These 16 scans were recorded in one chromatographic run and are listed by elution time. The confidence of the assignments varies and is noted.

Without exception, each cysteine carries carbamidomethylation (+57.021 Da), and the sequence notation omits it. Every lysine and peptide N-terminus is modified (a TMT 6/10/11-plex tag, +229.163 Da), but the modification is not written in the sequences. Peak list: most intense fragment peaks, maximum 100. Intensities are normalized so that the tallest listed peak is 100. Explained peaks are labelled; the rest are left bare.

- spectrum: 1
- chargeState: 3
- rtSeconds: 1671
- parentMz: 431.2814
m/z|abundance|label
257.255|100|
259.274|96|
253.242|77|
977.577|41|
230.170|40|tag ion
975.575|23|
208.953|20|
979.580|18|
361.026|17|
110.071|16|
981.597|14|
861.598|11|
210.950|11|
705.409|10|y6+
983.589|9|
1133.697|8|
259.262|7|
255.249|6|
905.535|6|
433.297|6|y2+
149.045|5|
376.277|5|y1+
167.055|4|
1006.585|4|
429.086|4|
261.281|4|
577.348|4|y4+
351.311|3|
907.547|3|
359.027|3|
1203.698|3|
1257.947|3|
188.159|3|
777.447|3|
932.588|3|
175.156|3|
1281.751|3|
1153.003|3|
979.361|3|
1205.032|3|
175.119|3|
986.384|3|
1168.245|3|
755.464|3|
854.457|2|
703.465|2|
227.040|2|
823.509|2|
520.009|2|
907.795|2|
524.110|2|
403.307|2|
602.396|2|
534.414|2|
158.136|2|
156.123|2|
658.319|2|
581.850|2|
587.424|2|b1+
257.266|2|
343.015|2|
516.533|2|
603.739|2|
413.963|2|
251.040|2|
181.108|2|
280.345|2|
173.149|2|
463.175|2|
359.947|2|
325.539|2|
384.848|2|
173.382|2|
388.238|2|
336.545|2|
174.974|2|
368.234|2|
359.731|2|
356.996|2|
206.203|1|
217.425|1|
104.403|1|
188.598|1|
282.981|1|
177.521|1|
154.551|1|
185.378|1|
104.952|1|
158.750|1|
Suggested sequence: KAGGSGK
Confidence: 50%
Precursor neutral mass: 1290.822 Da

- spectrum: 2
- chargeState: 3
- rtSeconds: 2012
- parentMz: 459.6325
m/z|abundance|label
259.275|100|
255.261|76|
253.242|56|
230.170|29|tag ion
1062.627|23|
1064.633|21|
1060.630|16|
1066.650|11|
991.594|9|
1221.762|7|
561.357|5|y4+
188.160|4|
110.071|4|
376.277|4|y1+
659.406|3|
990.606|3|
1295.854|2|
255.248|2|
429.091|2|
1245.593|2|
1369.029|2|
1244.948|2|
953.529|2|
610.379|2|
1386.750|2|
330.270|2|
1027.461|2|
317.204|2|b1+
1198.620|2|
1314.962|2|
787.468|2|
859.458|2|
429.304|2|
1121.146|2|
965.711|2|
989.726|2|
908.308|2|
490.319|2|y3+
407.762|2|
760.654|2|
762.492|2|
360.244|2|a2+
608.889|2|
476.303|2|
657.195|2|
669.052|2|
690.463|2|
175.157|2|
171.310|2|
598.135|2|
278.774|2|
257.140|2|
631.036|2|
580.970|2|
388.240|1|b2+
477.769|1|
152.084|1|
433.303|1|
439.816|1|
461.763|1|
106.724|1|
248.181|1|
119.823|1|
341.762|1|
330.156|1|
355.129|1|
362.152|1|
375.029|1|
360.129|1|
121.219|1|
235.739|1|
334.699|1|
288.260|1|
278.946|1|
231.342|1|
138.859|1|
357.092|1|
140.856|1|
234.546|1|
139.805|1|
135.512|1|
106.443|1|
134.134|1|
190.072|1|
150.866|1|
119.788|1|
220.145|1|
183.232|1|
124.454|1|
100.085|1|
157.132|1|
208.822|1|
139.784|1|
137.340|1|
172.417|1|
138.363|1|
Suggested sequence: SAAKAGGK
Confidence: 85%
Molecular formula: C52[13C]12H112N13[15N]3O16; Bond coverage: 5 of 7; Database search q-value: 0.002; Precursor neutral mass: 1375.876 Da; Residues whose order the peaks leave open: A3-K4

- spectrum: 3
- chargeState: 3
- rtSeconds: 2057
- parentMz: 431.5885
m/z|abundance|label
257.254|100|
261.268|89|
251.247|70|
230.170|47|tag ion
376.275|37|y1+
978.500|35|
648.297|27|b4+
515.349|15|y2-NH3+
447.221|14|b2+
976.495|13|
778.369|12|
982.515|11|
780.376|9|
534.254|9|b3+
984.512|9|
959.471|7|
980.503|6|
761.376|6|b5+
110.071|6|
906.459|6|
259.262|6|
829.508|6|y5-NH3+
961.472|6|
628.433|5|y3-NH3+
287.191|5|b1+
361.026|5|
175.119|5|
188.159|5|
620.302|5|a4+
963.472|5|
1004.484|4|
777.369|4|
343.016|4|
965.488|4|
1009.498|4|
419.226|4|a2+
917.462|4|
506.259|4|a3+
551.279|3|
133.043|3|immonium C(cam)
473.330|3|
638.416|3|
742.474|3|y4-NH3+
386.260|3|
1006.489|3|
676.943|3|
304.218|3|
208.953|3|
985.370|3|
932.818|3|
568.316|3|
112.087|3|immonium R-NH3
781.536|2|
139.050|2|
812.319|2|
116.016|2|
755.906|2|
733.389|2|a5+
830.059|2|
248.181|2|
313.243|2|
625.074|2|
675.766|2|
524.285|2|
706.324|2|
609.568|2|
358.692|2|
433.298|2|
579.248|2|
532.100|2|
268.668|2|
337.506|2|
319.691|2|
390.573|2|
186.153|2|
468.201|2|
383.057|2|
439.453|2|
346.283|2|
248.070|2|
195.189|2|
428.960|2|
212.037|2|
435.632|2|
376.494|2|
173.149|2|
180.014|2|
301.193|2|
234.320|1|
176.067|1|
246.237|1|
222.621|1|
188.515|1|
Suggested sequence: GCSNLRK
Confidence: 85%
Molecular formula: C48[13C]8H99N15[15N]2O15S; Bond coverage: 6 of 6; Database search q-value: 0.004; Precursor neutral mass: 1291.744 Da; Residues whose order the peaks leave open: none

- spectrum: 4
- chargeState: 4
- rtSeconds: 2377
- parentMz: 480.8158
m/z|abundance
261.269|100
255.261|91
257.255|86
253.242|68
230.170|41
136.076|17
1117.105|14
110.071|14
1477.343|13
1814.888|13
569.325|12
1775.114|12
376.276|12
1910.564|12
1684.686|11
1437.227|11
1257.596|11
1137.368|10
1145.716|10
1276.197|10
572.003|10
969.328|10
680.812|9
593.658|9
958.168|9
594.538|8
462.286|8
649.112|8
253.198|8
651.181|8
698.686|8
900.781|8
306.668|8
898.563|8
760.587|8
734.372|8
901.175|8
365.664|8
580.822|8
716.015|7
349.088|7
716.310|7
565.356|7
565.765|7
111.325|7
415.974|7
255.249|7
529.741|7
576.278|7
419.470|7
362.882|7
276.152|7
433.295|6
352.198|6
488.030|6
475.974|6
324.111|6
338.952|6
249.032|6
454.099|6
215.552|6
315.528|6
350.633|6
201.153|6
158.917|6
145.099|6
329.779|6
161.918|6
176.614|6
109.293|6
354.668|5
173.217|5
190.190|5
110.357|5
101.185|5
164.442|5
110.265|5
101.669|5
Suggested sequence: unassigned
Precursor neutral mass: 1919.234 Da

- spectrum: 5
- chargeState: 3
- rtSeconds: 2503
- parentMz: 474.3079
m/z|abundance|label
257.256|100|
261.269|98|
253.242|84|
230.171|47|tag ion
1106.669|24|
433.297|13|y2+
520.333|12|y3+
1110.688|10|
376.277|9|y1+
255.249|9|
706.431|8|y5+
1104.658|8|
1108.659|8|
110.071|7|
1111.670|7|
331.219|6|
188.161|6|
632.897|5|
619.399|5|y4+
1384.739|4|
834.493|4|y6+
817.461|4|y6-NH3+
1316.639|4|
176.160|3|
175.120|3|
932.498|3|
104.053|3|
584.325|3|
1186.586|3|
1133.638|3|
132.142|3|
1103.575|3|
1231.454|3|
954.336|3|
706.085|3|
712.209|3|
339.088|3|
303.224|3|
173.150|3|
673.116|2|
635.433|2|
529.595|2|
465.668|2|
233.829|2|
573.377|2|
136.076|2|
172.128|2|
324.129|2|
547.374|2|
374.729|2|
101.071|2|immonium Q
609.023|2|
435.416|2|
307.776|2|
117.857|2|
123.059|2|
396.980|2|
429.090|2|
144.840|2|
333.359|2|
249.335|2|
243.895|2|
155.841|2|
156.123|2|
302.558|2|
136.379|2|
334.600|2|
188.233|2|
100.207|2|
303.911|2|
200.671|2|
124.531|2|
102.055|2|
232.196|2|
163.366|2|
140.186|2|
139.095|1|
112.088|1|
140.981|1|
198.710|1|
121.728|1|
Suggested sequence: KQSVSGK
Confidence: 90%
Molecular formula: C54[13C]12H116N13[15N]3O17; Bond coverage: 6 of 6; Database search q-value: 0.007; Precursor neutral mass: 1419.902 Da; Residues whose order the peaks leave open: none

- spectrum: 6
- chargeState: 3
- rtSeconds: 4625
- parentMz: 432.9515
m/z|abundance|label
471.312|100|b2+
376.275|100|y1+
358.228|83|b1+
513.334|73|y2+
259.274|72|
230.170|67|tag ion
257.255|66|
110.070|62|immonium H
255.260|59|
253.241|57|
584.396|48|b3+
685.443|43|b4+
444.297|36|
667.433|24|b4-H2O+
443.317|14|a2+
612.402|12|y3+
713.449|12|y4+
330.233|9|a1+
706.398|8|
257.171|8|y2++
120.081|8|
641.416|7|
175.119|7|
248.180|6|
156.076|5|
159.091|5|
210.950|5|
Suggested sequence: QIITVHK
Confidence: 95%
Molecular formula: C54[13C]8H107N13[15N]2O14; Bond coverage: 6 of 6; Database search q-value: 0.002; Precursor neutral mass: 1295.833 Da; Residues whose order the peaks leave open: none

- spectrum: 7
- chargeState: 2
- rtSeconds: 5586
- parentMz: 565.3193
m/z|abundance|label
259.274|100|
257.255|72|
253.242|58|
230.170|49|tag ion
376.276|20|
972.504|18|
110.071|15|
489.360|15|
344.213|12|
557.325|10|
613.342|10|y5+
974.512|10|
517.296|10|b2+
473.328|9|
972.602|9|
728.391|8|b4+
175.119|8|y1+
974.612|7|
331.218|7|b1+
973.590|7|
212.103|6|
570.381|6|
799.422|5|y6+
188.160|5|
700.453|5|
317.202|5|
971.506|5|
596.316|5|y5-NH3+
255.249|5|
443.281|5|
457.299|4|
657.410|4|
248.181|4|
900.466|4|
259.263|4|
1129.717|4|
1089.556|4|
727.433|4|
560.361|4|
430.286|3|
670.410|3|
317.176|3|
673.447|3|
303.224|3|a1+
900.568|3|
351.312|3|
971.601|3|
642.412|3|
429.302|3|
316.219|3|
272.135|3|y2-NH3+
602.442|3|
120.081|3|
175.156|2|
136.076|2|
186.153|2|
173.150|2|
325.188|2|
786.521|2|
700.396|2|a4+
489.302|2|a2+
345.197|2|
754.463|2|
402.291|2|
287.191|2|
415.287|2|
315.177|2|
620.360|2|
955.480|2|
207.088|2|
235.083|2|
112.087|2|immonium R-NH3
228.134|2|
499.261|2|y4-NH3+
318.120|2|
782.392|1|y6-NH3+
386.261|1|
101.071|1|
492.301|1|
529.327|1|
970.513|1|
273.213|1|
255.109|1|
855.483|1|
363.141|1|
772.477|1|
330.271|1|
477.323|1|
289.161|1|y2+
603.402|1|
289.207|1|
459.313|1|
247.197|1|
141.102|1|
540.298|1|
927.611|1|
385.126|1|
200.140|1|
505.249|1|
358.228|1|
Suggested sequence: TWPNINR
Confidence: 55%
Precursor neutral mass: 1128.624 Da

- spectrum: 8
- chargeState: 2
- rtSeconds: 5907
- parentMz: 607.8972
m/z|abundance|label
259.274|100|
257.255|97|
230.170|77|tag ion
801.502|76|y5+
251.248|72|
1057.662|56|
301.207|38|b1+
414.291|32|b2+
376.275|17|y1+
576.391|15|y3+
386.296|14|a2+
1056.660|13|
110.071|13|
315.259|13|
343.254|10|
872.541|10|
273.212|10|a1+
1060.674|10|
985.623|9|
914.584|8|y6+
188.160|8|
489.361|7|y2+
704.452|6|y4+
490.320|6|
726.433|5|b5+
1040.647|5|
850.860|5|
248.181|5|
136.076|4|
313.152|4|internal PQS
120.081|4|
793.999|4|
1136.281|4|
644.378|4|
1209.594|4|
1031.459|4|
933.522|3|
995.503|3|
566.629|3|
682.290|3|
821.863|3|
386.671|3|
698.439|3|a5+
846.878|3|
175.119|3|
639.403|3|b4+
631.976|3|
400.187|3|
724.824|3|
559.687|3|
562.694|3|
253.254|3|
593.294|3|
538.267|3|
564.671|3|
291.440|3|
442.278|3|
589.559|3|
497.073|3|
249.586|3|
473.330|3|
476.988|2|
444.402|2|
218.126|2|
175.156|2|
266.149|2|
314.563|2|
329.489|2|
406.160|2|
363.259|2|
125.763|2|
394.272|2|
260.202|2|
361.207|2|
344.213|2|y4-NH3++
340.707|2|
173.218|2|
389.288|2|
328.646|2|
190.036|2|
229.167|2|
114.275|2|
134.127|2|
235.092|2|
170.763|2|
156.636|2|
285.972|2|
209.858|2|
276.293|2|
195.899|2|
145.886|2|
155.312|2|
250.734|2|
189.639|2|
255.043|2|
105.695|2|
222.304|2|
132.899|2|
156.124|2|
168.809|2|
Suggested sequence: ALPQSLK
Confidence: 85%
Molecular formula: C50[13C]8H101N11[15N]2O14; Bond coverage: 6 of 6; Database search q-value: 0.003; Precursor neutral mass: 1213.780 Da; Residues whose order the peaks leave open: none

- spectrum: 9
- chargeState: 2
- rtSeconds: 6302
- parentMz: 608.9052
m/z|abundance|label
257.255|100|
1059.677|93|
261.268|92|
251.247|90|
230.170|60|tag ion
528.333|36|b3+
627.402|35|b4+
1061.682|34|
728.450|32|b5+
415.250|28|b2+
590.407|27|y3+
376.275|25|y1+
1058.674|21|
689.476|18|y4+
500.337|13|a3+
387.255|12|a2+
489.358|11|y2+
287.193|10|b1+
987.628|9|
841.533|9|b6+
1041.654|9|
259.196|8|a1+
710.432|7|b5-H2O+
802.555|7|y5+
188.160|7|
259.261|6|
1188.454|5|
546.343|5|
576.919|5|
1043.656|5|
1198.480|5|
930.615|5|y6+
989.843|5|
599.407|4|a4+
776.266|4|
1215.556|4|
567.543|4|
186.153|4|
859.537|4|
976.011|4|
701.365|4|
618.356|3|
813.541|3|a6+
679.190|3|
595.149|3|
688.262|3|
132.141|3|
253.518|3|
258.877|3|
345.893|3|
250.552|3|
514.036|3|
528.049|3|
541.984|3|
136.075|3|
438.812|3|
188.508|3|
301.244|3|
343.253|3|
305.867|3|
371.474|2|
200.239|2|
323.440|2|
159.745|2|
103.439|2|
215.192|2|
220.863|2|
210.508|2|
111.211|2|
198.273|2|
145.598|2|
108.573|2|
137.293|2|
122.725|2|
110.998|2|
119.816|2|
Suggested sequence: GQLVTLK
Confidence: 90%
Molecular formula: C50[13C]8H103N11[15N]2O14; Bond coverage: 6 of 6; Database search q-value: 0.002; Precursor neutral mass: 1215.796 Da; Residues whose order the peaks leave open: none

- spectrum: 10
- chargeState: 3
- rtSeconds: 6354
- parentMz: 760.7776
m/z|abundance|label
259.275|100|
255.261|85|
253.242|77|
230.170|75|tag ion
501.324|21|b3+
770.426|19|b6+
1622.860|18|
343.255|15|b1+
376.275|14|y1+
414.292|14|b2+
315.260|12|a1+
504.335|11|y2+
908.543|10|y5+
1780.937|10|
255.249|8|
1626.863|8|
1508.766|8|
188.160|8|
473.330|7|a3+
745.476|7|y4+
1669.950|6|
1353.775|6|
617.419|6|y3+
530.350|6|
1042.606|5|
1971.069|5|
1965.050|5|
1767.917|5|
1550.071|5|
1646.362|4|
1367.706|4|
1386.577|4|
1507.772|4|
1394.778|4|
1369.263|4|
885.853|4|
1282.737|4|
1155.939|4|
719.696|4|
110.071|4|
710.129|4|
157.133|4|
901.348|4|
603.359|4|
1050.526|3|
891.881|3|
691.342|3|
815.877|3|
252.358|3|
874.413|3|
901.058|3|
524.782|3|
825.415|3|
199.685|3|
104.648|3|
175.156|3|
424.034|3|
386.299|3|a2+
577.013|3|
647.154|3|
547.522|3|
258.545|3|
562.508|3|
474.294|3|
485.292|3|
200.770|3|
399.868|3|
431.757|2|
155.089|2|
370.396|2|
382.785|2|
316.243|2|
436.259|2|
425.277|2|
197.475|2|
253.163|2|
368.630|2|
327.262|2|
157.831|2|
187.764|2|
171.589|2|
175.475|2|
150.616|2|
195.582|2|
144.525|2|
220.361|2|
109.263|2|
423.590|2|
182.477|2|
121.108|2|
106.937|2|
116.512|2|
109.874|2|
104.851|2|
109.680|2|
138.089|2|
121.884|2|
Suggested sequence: LASPGDASSKYQIQK
Confidence: 99%
Molecular formula: C93[13C]12H173N22[15N]3O30; Bond coverage: 9 of 14; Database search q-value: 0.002; Precursor neutral mass: 2279.311 Da; Residues whose order the peaks leave open: P4-D6, A7-K10

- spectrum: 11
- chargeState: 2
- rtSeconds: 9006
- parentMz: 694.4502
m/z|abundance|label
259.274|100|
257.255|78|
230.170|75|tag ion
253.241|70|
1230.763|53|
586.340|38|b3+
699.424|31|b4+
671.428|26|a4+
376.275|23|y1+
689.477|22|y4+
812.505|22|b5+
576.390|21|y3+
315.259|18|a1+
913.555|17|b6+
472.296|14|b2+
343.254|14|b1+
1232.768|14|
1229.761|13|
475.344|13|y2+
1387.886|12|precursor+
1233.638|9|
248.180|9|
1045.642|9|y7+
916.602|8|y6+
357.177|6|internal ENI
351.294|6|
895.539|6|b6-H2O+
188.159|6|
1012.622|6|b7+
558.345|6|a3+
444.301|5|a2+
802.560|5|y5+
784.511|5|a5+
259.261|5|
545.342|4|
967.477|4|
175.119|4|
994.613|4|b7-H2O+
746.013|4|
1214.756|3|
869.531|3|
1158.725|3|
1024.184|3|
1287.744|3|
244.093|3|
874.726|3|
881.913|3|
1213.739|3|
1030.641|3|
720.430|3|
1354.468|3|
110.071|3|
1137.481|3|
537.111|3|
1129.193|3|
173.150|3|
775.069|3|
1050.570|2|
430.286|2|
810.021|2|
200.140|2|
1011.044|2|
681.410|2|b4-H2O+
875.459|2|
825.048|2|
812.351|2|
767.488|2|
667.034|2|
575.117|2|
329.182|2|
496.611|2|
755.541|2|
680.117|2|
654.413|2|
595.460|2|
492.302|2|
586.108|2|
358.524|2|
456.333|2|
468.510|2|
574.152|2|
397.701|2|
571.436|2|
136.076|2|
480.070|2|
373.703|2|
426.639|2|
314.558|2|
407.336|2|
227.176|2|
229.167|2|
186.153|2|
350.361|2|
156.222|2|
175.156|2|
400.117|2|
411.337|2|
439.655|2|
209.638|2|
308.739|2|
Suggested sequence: LENILTVK
Confidence: 98%
Molecular formula: C58[13C]8H116N12[15N]2O17; Bond coverage: 7 of 7; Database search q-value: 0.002; Precursor neutral mass: 1386.886 Da; Residues whose order the peaks leave open: none

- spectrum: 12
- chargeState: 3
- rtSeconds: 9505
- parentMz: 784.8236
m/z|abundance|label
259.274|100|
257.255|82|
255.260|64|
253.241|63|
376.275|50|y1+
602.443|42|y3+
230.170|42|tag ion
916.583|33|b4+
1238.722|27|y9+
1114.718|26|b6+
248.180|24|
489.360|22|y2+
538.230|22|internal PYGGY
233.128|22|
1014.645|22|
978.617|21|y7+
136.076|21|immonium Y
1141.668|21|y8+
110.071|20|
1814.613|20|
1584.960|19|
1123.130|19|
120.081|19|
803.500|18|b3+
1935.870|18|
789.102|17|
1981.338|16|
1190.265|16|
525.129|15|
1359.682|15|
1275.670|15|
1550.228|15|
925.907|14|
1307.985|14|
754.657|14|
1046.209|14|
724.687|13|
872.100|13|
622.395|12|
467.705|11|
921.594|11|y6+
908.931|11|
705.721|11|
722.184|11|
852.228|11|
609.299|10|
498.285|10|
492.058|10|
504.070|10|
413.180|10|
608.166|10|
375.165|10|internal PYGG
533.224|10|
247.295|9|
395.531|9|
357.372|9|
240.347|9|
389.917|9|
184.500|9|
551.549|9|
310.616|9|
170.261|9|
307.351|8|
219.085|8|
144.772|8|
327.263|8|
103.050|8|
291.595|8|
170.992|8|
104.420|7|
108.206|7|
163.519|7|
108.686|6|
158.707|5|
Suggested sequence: KDTIVVPYGGYVIIK
Confidence: 95%
Molecular formula: C104[13C]12H189N20[15N]3O27; Bond coverage: 9 of 14; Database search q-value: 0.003; Precursor neutral mass: 2351.449 Da; Residues whose order the peaks leave open: K1-T3, G10-V12

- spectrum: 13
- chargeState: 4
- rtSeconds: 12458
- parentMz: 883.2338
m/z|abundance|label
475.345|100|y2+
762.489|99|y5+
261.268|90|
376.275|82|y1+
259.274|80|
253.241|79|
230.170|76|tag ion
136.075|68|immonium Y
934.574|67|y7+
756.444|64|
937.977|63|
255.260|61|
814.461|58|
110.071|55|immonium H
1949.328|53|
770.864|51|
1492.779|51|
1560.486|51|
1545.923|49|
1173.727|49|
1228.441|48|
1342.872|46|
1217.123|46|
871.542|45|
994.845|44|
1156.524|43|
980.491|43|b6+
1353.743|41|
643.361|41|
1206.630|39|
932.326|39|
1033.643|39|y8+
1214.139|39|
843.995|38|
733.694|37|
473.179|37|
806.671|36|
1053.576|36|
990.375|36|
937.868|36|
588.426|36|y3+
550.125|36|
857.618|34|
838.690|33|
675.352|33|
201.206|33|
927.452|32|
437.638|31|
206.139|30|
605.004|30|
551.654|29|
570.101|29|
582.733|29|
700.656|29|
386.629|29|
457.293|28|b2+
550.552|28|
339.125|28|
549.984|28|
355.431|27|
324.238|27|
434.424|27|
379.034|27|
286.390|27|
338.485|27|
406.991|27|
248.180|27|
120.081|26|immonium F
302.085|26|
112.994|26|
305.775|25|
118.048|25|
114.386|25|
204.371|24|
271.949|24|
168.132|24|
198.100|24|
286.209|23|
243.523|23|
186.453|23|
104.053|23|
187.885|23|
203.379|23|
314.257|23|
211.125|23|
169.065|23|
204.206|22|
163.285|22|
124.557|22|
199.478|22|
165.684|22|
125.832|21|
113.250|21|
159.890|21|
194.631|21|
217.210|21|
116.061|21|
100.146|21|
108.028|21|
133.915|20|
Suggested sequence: INQEHEHFLINPFGVLYSEVTASSLVK
Confidence: 85%
Molecular formula: C157[13C]8H255N37[15N]2O46; Bond coverage: 8 of 26; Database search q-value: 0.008; Precursor neutral mass: 3528.906 Da; Residues whose order the peaks leave open: I1-N2, Q3-E6, H7-E19, T21-A22

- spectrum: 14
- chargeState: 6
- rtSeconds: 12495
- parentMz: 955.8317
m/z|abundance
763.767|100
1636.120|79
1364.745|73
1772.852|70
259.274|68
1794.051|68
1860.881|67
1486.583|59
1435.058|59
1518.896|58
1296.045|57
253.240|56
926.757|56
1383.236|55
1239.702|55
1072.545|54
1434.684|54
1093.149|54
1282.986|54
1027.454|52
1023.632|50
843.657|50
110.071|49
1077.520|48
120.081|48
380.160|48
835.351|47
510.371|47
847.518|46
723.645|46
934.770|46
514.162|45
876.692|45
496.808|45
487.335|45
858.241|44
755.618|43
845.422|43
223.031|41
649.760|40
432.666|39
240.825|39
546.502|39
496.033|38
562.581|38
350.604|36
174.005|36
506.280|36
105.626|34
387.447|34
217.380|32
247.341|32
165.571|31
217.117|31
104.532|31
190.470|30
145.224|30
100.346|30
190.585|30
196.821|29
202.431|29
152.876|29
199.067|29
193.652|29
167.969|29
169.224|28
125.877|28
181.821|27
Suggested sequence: not identified
Precursor neutral mass: 5728.947 Da

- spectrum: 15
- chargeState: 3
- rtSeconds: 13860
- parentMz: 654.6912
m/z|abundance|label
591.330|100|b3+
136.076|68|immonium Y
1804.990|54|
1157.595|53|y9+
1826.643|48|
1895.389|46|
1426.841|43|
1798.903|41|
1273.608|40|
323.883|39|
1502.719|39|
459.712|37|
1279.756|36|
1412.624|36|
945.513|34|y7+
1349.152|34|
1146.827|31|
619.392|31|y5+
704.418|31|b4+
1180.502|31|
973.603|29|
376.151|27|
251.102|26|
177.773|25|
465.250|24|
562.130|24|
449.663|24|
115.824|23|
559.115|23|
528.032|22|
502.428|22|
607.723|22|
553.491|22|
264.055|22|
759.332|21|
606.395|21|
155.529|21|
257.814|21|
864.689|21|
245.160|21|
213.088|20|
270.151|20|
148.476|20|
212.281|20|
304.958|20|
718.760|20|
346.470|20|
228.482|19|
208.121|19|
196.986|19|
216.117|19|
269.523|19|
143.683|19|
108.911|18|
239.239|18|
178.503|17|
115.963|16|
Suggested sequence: VFDLTPDYYILFAR
Confidence: 60%
Precursor neutral mass: 1961.052 Da

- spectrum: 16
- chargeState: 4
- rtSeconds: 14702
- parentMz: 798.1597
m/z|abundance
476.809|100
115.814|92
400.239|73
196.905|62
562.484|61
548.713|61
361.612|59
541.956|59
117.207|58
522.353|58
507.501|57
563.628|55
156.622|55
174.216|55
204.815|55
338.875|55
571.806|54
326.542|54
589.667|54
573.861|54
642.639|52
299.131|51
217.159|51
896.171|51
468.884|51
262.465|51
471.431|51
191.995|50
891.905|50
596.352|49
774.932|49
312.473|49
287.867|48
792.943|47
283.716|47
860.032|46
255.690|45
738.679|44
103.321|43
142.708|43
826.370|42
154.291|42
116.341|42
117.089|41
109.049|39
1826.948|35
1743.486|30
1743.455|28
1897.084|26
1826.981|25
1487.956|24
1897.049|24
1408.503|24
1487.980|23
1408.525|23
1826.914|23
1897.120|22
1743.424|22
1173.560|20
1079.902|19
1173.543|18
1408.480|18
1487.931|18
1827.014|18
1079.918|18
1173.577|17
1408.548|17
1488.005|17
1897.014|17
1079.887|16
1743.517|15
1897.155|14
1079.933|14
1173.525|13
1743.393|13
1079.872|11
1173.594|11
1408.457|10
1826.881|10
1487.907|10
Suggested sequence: unknown
Precursor neutral mass: 3188.610 Da

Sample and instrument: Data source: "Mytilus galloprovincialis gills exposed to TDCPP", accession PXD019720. Biological source: Mytilus galloprovincialis. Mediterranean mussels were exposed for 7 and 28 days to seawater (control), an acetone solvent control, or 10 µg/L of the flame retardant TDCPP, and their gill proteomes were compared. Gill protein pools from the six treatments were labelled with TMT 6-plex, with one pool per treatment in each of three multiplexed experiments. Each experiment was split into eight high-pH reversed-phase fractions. Experimental condition: run type: fraction series; material: gills; mixed conditions: control, solvent control (acetone) and TDCPP 10 µg/L at 7 and 28 days; extract: high pH reversed-phase peptide fraction; fraction: fraction 7. Peptides were produced with trypsin as the protease. Spectrometer: LTQ Orbitrap Elite.